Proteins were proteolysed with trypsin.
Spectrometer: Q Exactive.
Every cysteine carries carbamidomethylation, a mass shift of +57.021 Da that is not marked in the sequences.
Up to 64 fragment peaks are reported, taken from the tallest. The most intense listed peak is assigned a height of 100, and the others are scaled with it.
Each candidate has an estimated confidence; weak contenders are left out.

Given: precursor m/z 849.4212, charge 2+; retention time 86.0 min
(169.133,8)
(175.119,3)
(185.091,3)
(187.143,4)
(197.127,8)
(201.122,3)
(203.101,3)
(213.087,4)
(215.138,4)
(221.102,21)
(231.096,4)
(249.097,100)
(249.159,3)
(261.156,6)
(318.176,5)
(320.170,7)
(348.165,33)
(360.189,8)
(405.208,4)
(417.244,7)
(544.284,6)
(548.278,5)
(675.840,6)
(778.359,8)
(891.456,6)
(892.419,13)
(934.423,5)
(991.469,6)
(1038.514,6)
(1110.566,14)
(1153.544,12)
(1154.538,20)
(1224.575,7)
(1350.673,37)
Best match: [-17.0265]-QHVPVYVSEQMVGNK, probability 99%
Elemental formula: C75H116N20O23S; Monoisotopic mass: 1696.8243 Da; Precursor error: +2.1 ppm; Explained intensity: 76%; Cleavages seen: 9 of 14
Ions assigned: 169.13 = internal VP-CO, 197.13 = internal VP, 221.10 = a2, 249.10 = b2, 261.16 = y2, 318.18 = y3, 320.17 = a3, 348.17 = b3, 360.19 = internal PVY, 417.24 = y4, 544.28 = b5, 548.28 = y5, 675.84 = y12++, 892.42 = y8, 991.47 = y9, 1154.54 = y10, 1350.67 = y12